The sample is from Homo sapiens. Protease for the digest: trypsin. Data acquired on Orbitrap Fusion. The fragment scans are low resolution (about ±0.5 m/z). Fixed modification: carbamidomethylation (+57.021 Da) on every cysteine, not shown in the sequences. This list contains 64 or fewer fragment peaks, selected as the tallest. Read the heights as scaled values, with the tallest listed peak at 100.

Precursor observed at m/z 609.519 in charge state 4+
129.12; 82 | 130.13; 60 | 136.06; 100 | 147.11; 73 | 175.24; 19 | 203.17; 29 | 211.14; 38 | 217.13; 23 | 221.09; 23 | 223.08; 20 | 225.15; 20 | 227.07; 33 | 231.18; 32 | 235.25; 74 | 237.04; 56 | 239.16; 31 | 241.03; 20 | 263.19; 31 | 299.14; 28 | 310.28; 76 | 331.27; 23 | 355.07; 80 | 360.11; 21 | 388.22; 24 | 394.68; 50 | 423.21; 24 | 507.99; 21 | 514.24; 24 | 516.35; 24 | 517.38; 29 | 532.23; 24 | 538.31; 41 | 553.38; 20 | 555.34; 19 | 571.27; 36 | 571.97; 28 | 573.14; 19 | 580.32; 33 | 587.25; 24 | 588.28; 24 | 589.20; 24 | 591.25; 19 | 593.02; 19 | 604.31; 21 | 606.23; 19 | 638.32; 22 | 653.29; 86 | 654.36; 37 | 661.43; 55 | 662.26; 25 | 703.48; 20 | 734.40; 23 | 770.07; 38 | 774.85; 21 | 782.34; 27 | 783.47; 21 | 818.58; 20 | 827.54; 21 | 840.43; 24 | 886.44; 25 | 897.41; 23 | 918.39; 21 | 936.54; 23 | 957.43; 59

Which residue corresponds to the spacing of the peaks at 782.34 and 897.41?
The match is aspartate (D): gap 115.07, residue mass 115.03.

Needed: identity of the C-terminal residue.
Lysine, symbol K.

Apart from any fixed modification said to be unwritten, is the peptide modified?
None.

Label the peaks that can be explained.
147.11 (y1 +K), 310.28 (y2 +Y), 423.21 (y3 +I), 538.31 (y4 +D), 653.29 (y5 +D), 782.34 (y6 +E), 897.41 (y7 +D), 532.23 (b4), 331.27 (b5²⁺ +E), 918.39 (b7 +EQ), 580.32 (b9²⁺ +KL), 770.07 (b12²⁺ +YTD), 827.54 (b13²⁺ +D), 129.12 (y1-H2O), 514.24 (b4-H2O), 818.58 (b13-H2O²⁺), 136.06 (imm Y), 654.36 (y5 M+1)

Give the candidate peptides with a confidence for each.
ERMDEEQKLYTDDEDDIYK (confidence 0.99)

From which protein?
Secretogranin-2 (SCG2, P13521), residues 217 to 235.

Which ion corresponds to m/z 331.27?
For m/z 331.27, the assignment is b5²⁺: the first 5 residues (ERMDE), charge 2+.

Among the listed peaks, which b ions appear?
b4, b5, b7, b9, b12 and b13.

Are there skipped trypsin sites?
Missed cleavage count: 2; located after R2 and K8.